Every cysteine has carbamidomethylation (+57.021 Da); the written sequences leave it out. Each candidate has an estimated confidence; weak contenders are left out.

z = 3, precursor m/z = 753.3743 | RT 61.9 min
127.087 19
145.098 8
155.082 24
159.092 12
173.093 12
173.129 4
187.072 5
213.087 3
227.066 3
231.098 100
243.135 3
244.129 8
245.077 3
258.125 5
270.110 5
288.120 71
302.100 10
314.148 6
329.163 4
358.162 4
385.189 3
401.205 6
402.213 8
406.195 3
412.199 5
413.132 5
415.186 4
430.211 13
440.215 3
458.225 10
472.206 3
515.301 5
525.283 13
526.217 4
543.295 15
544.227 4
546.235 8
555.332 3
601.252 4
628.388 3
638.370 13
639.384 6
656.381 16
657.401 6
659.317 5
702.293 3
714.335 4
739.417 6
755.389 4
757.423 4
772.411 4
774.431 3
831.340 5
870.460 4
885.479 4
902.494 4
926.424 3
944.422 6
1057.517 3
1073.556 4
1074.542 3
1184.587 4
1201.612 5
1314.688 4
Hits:
- TAAWLLTMNAQLLEDEGLGPD (prob. 99%)
Elemental formula: C99H156N24O34S; Theoretical neutral mass: 2257.0936 Da; Explained intensity: 81%; Bond coverage: 15 of 20; Source protein: Disabled homolog 2-interacting protein (DAB2IP, Q5VWQ8); Precursor neutral mass: 2257.101 Da
Assigned peaks:
* 145.098 = a2
* 155.082 = b2-18
* 159.092 = W immonium
* 173.093 = b2
* 187.072 = int(EG)
* 213.087 = y2-18
* 227.066 = int(ED-18)
* 231.098 = y2
* 243.135 = int(LE)
* 244.129 = b3
* 245.077 = int(ED)
* 258.125 = int(AW)
* 270.110 = y3-18
* 288.120 = y3
* 302.100 = int(DEG)
* 314.148 = int(NAQ)
* 329.163 = int(AAW)
* 358.162 = int(LED)
* 401.205 = y4
* 402.213 = a4
* 412.199 = b4-18
* 415.186 = int(DEGL)
* 430.211 = b4
* 440.215 = y5-18
* 458.225 = y5
* 515.301 = a5
* 525.283 = b5-18
* 543.295 = b5
* 628.388 = a6
* 638.370 = b6-18
* 656.381 = b6
* 702.293 = y7
* 739.417 = b7-18
* 757.423 = b7
* 831.340 = y8
* 870.460 = b8-18
* 926.424 = y9-18
* 944.422 = y9
* 1057.517 = y10
* 1073.556 = b10
* 1184.587 = b11-17
* 1201.612 = b11
* 1314.688 = b12

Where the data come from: Derived from Homo sapiens. Fragmentation type: HCD.